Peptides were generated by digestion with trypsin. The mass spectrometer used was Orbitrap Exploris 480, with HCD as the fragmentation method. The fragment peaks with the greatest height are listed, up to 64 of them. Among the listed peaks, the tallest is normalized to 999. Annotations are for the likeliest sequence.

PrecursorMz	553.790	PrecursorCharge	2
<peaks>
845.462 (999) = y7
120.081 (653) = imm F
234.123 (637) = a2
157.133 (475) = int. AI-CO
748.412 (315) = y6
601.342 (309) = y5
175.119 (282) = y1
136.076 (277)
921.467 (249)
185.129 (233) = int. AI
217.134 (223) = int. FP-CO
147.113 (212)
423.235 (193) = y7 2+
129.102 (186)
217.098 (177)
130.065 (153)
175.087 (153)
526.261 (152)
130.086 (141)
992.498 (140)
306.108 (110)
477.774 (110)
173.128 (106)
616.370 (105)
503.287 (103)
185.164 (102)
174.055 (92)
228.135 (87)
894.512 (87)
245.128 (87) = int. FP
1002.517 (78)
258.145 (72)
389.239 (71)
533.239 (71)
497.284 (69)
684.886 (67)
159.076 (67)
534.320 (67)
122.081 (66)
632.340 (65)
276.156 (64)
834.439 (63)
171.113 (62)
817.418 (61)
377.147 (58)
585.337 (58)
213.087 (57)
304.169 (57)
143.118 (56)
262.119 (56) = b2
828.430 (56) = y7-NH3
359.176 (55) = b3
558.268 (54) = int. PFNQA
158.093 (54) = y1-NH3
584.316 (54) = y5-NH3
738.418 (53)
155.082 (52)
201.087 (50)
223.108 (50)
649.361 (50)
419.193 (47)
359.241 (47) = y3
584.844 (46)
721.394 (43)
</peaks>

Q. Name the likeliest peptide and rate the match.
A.
* NFPFNQAIR (prob. 0.98)